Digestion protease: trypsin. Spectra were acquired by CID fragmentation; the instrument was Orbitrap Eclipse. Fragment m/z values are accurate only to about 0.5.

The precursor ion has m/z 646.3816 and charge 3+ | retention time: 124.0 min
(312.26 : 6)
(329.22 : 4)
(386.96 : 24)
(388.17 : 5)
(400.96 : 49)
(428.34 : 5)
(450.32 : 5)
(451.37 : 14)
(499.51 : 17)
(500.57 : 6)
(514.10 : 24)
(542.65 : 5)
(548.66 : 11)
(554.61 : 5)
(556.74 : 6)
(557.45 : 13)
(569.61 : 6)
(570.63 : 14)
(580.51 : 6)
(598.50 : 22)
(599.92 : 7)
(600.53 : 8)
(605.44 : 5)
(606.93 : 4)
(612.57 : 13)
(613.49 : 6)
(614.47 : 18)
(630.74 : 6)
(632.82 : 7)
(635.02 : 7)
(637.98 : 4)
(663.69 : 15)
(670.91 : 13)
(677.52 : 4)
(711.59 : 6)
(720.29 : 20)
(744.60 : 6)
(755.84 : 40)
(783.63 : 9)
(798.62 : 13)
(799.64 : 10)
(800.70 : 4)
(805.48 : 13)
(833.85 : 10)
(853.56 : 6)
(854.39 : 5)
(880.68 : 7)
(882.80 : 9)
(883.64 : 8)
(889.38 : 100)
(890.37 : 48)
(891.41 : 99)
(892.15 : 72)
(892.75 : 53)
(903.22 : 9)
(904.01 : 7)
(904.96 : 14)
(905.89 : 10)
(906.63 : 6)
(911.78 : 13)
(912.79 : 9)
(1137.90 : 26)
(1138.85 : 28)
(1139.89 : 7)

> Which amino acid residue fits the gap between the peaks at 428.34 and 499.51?
The gap is 71.17, which matches alanine (A), residue mass 71.04.

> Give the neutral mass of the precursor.
Take the m/z, subtract 1.00728, multiply what remains by 3, and you get 1936.123 Da.

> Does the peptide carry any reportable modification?
Yes. Modification list: a TMTpro tag on the N-terminus.

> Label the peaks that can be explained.
400.96 is b4^2; 428.34 is y4; 499.51 is y5; 500.57 is y5 isotope; 514.10 is b6^2; 557.45 is b2-NH3; 569.61 is y10^2; 570.63 is b7^2; 612.57 is y6; 613.49 is y6 isotope; 663.69 is b8^2; 720.29 is b9^2; 755.84 is b10^2; 783.63 is b4-NH3; 798.62 is y7; 800.70 is b4; 833.85 is b12^2; 880.68 is b5-NH3; 911.78 is y8; 912.79 is y8 isotope; 1137.90 is y10; 1139.89 is b7

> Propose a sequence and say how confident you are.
{"(tmtpro)-RIPEPELWLAVGPR": "firm"}

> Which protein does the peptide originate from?
L-fucose kinase (FCSK, Q8N0W3), residues 754 to 767.

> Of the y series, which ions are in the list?
y4, y5, y6, y7, y8 and y10.

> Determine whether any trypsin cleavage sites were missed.
1 in total, after R1.

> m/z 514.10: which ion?
m/z 514.10, ion b6^2, the first 6 residues (RIPEPE), charge 2+.